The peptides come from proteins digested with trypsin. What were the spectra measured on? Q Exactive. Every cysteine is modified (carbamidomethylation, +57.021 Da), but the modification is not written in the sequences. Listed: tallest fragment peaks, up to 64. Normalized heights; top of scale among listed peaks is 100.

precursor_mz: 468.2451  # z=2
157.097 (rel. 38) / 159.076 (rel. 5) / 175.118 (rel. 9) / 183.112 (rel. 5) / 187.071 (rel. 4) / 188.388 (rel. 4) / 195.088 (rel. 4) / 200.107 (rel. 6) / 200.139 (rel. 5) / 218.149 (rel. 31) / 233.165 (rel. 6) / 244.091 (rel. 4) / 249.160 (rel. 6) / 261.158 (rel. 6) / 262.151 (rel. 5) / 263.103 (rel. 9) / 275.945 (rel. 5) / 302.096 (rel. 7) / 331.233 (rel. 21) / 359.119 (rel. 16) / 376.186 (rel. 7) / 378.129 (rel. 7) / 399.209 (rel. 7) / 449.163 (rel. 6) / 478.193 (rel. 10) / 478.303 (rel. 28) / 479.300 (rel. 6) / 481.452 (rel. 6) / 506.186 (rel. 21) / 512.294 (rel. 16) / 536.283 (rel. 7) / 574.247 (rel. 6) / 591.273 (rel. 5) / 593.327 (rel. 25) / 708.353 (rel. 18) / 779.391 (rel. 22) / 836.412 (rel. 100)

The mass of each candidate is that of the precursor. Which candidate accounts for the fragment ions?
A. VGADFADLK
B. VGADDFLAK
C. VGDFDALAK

B. b and y ions matched: 5 for A, 8 for B and 5 for C.

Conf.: 0.99
Peak assignments:
ion	m/z
b2	157.097
internal AD-CO	159.076
internal AD	187.071
a3	200.139
y2	218.149
internal FL-CO	233.165
internal GAD	244.091
internal FL	261.158
internal DF	263.103
internal ADD	302.096
y3	331.233
internal GADD	359.119
internal DFL	376.186
internal DDF	378.129
internal ADDF	449.163
y4	478.303
y5	593.327
y6	708.353
y7	779.391
y8	836.412